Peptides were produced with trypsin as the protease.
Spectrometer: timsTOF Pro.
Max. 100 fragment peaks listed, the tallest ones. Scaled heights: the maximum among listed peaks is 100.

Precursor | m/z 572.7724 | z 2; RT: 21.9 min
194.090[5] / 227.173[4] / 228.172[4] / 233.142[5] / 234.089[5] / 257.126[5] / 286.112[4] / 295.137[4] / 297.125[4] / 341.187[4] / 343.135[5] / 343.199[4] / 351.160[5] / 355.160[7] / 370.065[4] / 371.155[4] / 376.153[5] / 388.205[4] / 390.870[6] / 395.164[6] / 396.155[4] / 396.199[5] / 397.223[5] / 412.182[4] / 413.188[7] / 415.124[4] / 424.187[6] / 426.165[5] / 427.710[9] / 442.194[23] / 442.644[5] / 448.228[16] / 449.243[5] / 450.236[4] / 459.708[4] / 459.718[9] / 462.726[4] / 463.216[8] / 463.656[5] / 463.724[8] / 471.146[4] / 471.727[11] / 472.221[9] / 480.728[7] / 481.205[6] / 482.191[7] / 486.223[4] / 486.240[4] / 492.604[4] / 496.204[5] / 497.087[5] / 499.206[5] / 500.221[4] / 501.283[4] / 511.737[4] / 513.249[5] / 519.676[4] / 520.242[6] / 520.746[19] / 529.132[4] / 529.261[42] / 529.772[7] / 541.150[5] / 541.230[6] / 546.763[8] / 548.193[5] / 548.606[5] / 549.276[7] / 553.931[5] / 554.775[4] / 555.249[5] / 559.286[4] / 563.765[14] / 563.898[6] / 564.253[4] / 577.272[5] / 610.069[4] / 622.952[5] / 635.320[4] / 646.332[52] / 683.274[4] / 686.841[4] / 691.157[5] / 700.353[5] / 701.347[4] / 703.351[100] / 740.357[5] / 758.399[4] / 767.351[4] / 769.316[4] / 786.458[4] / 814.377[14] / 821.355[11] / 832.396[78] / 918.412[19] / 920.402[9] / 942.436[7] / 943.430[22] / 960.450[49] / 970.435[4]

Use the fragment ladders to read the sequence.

Given a precursor m/z of 572.7724 and a charge of 2+, the neutral mass equals 1143.530 Da.

The y series is read from the C-terminus and starts from water plus a proton (19.018):
y? 448.228: +429.210 = a gap of unknown composition
y? 549.276: +101.048 = T
y? 646.332: +97.056 = P
y? 703.351: +57.019 = G
y? 832.396: +129.045 = E
y? 960.450: +128.054 = Q
From the last y ion to the whole peptide (MH+): 184.09 = a gap (could be P + S, in either order)

b series from the N-terminal end, starting value H+ (1.007):
b? 442.194: +441.187 = a gap of unknown composition
b? 499.206: +57.012 = G
b? 970.435: +471.229 = a gap of unknown composition
MH+ minus water minus the last b ion: 156.09 = R

The complement of y 448.228 lies 273.12 from b 970.435: a gap (could be C(+71.04) + V, or S + W, in either order)

These steps get as far as [gap 184.09]QEGPT[gap 273.12]R, leaving the gaps open.

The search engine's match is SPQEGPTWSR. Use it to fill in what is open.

SP weighs 184.085, for the gap of 184.09.
WS weighs 273.111, for the gap of 273.12.
The peptide's calculated mass is 1143.531 Da.

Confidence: 99%
Annotation: 295.137 = b3-H2O+; 355.160 = internal PQE; 412.182 = internal PQEG; 424.187 = b4-H2O+; 442.194 = b4+; 448.228 = y3+; 471.727 = y8-H2O++; 472.221 = y8-NH3++; 480.728 = y8++; 481.205 = b5-H2O+; 482.191 = b5-NH3+; 499.206 = b5+; 520.242 = y9-H2O++; 520.746 = y9-NH3++; 529.261 = y9++; 549.276 = y4+; 563.765 = precursor-H2O++; 564.253 = precursor-NH3++; 646.332 = y5+; 703.351 = y6+; 814.377 = y7-H2O+; 832.396 = y7+; 942.436 = y8-H2O+; 943.430 = y8-NH3+; 960.450 = y8+; 970.435 = b9+